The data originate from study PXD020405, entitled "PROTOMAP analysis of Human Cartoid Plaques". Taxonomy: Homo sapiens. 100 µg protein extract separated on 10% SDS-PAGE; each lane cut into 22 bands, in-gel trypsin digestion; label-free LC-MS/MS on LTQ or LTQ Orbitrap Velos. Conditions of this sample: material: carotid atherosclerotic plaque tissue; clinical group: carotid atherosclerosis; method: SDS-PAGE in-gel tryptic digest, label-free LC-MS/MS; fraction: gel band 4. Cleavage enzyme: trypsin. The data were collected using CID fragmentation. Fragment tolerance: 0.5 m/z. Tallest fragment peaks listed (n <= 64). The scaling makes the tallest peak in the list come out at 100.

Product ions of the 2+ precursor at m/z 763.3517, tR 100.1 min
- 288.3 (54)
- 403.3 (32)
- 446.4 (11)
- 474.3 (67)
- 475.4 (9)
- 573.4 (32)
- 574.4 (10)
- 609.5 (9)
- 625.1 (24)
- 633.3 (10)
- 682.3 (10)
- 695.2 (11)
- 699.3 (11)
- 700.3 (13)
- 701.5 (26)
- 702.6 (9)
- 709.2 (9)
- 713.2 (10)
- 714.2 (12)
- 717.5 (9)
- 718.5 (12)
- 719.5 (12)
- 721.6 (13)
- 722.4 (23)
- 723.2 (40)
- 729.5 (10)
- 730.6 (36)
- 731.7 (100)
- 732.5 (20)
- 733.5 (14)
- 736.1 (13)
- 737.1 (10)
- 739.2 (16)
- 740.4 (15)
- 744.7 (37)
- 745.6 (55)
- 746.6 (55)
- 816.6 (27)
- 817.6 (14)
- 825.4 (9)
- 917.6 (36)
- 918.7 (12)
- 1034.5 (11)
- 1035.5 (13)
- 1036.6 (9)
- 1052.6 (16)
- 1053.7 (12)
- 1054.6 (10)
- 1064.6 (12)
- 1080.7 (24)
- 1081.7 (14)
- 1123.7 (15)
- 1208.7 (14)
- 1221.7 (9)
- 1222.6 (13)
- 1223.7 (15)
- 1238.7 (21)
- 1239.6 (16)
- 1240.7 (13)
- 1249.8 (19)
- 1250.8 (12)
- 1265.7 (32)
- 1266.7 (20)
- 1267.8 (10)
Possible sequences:
* M(ox)LGQM(diox)TDQVADLR: probable, 90%
Formula: C60H104N18O24S2; Theoretical neutral mass: 1524.6912 Da; Error: -1.6 ppm; Matched intensity: 45%; Bond coverage: 10 of 12; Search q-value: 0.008; Source protein: Vinculin (VCL, P18206); Position in protein: 327-339; Organism: Homo sapiens; Stretches of unproven order: M1-L2, L12-R13
Peak annotations: 474.3 [y4], 288.3 [y2], 917.6 [y8], 403.3 [y3], 573.4 [y5], 1265.7 [y11], 816.6 [y7], 701.5 [y6], 1080.7 [y9], 1238.7 [b11], 1266.7 [y11 isotope], 1239.6 [b11 isotope], 1052.6 [b9], 1123.7 [b10], 1081.7 [y9 isotope], 817.6 [y7 isotope], 1208.7 [y10], 1035.5 [b9-17], 1053.7 [b9 isotope], 918.7 [y8 isotope], 446.4 [b4], 1034.5 [b9-18], 574.4 [y5 isotope], 702.6 [y6 isotope], 609.5 [b5], 1036.6 [b9-17 isotope], 475.4 [y4 isotope], 825.4 [b7]